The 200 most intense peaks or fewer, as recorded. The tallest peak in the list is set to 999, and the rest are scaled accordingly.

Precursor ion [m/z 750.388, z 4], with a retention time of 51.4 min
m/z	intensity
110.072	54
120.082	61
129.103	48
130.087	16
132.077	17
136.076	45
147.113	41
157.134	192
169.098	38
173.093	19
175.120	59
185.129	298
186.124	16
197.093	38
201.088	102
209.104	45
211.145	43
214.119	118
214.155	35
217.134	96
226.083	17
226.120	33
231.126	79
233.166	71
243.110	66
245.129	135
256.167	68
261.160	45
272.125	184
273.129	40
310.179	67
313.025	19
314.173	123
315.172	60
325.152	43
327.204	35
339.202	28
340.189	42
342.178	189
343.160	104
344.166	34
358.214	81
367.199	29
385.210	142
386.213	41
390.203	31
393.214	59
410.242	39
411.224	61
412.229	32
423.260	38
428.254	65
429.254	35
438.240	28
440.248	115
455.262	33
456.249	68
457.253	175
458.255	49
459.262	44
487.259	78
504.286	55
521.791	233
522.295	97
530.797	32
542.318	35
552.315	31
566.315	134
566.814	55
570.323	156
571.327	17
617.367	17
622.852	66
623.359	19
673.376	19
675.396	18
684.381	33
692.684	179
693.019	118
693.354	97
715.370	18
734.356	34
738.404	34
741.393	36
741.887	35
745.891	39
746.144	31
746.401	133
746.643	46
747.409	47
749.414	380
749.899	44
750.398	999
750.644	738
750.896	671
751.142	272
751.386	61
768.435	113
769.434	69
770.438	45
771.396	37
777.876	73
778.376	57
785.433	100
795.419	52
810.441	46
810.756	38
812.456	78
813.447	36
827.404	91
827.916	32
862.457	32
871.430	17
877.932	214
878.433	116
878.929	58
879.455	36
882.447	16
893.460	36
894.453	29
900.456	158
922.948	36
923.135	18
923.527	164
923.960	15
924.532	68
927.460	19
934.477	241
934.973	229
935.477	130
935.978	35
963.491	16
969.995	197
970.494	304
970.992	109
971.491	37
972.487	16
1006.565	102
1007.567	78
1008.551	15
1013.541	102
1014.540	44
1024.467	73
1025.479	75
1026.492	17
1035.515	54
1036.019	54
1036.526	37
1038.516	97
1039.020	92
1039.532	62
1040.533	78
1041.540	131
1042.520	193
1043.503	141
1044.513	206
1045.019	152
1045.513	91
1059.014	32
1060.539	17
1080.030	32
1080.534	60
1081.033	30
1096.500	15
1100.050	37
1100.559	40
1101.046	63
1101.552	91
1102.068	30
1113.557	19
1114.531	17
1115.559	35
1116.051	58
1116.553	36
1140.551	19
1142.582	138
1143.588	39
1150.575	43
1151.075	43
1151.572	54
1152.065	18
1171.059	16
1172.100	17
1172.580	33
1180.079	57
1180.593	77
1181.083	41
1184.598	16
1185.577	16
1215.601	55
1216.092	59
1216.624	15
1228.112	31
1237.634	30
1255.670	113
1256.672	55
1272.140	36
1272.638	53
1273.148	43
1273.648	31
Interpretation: RNWIPAGKHALTVSYFYDATRNVYR
Confidence: very likely, 90%
Not ruled out: none in contention
Molecular formula: C138H204N40O36 | Calculated monoisotopic mass: 2997.5362 Da | Explained intensity: 43% | Protein: Homer protein homolog 3 (HOMER3, Q9NSC5) | Protein positions: 25-49
Peak annotations: y1 +R (175.120) | y7++ (440.248) | y11++ (734.356) | y12++ +S (777.876) | y13++ +V (827.404) | y14++ +T (877.932) | y15++ +L (934.477) | y16++ +A (969.995) | y17++ +H (1038.516) | y17+++ (692.684) | b4 (570.323) | b6 +PA (738.404) | b7 +G (795.419) | b8 +K (923.527) | b9++ +H (530.797) | b10++ +A (566.315) | b11++ +L (622.852) | b12++ +T (673.376) | b18++ (1060.539) | y7-NH3 (862.457) | y9-NH3 (1140.551) | b4-H2O (552.315) | b9-H2O++ (521.791) | a4 (542.318) | precursor-H2O++++ (745.891) | precursor-NH3++++ (746.144) | precursor++++ (750.398) | internal PAG (226.120) | internal IPAG (339.202) | H immonium (110.072) | F immonium (120.082) | Y immonium (136.076) | b9-H2O++ isotope (522.295) | b10++ isotope (566.814) | b4 isotope (571.327) | b11++ isotope (623.359) | y17+++ isotope (693.019) | y17+++ 2nd isotope (693.354) | precursor++++ isotope (750.644) | precursor++++ 2nd isotope (750.896) | precursor++++ 3rd isotope (751.142) | y12++ isotope (778.376) | y14++ isotope (878.433) | y14++ 2nd isotope (878.929) | b8 isotope (924.532) | y15++ isotope (934.973) | y15++ 2nd isotope (935.477) | y15++ 3rd isotope (935.978) | y16++ isotope (970.494) | y16++ 2nd isotope (970.992) | y16++ 3rd isotope (971.491) | y17++ isotope (1039.020)

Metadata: The sample analysed here came from Homo sapiens. Peptides were produced with trypsin as the protease. How were the ions fragmented? By HCD.